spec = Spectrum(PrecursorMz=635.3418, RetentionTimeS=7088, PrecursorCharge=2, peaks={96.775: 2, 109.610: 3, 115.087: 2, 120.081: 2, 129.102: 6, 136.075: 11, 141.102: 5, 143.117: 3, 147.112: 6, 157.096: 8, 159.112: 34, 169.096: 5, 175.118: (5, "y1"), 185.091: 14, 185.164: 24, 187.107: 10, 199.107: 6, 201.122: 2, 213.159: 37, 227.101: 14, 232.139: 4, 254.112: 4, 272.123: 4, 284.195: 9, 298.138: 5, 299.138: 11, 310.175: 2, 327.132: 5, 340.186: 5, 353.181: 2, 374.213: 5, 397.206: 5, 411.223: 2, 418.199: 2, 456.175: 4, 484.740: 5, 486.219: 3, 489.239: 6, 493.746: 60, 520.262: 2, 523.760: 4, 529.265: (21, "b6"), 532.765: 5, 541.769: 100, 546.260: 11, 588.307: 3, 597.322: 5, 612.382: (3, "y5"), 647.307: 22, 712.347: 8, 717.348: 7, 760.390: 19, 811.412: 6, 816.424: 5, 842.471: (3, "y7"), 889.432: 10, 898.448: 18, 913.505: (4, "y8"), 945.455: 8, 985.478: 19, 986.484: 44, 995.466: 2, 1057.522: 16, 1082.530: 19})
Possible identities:
* AN[Deamidated]AVATEPILNR [less likely]
Measured neutral mass: 1268.669 Da

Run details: Experimental condition: organism: Synechococcus; treatment: cyanophage infection. Protein cleavage by trypsin. Acquisition details: instrument Q Exactive, fragmentation HCD.